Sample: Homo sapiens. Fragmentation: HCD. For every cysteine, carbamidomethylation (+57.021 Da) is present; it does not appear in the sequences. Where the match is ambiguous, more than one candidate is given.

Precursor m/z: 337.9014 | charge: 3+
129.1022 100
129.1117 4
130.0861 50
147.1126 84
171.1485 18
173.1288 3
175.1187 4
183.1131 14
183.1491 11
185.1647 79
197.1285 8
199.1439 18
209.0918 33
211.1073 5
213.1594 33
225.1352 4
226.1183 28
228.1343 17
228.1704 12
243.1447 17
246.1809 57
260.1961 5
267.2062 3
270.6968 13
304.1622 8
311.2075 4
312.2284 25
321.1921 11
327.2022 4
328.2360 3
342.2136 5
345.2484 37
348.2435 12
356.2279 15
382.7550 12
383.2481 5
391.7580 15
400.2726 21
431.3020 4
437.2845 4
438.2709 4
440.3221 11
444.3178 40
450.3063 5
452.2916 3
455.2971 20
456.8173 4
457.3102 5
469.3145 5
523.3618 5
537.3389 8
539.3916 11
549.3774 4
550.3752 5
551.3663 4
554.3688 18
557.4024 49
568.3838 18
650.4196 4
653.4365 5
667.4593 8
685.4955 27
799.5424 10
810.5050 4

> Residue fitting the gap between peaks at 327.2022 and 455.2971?
The gap amounts to 128.0949; the matching residue is lysine (K) at residue mass 128.0950.

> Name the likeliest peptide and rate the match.
VLNKLVVVK
Est. probability: 0.99

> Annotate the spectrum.
147.1126 [y1], 246.1809 [y2], 345.2484 [y3], 173.1288 [y3^2+], 444.3178 [y4], 557.4024 [y5], 685.4955 [y6], 799.5424 [y7], 400.2726 [y7^2+], 456.8173 [y8^2+], 213.1594 [b2], 327.2022 [b3], 455.2971 [b4], 568.3838 [b5], 129.1022 [y1-18], 130.0861 [y1-17], 228.1704 [y2-18], 391.7580 [y7-17^2+], 437.2845 [b4-18], 438.2709 [b4-17], 550.3752 [b5-18], 650.4196 [b6-17], 185.1647 [a2], 171.1485 [int VV-28], 199.1439 [int VV], 228.1343 [int LN], 243.1447 [int NK], 312.2284 [int LVV], 356.2279 [int LNK], 440.3221 [int KLVV], 469.3145 [int LNKL]